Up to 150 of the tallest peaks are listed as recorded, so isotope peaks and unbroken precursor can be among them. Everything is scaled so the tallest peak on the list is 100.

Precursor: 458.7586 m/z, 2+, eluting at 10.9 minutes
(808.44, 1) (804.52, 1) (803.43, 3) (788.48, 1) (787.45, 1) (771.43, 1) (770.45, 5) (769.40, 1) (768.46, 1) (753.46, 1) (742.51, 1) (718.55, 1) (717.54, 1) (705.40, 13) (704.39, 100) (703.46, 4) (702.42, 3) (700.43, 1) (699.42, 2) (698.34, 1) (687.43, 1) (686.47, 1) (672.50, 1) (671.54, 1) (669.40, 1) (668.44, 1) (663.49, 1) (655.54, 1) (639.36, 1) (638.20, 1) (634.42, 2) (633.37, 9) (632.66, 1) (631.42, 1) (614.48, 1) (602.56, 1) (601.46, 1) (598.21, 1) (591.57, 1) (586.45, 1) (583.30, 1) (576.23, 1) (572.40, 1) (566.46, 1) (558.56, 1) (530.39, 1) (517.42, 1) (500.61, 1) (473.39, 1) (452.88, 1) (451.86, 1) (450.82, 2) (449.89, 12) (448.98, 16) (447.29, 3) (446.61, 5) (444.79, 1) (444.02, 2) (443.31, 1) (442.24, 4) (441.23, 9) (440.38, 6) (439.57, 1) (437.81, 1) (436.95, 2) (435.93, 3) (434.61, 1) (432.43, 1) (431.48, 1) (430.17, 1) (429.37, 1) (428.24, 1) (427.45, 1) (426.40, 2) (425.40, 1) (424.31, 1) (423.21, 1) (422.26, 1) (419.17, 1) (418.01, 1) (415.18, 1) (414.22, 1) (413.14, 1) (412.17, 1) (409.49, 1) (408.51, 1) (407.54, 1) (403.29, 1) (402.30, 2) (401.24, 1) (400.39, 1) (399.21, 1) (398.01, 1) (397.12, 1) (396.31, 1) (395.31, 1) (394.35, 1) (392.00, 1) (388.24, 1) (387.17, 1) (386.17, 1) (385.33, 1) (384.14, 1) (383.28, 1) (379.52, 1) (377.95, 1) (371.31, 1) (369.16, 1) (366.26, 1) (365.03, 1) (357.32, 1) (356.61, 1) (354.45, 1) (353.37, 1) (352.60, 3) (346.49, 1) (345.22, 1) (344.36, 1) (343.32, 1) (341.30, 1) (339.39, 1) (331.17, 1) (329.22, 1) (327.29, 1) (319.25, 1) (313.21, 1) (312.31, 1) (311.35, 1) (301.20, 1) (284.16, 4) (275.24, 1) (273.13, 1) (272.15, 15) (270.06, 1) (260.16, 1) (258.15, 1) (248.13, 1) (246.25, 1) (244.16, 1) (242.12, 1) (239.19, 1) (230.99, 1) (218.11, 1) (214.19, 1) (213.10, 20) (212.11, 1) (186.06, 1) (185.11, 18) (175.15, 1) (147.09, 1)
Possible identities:
#1 LVAGEQATK | 0.99
PTMs: none; Molecular formula: C39H69N11O14; Calculated monoisotopic mass: 915.5025 Da; Intensity explained: 50%; Backbone bonds with an ion: 5 of 8; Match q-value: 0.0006; Order taken from the database: G4-E5, Q6-T8
Peak identities: 704.39 [y7], 213.10 [b2], 185.11 [a2], 705.40 [y7 isotope], 633.37 [y6], 770.45 [b8], 284.16 [b3], 447.29 [y4], 803.43 [y8], 634.42 [y6 isotope], 771.43 [b8 isotope], 804.52 [y8 isotope]

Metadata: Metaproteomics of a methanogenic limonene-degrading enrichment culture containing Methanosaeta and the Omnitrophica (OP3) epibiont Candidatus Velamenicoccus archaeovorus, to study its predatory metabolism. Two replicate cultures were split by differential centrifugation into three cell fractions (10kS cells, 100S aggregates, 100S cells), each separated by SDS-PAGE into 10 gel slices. Sample details: run type: fraction series; organism: Methanosaeta and Candidatus Velamenicoccus archaeovorus (enrichment culture); material: cells; medium: methanogenic medium with limonene as carbon source; fraction: gel slice 10. The protein sample was treated with trypsin for digestion. MS2 spectra: CID, acquired on LTQ Orbitrap Velos. Low-resolution MS/MS; allow 0.5 m/z on fragment masses.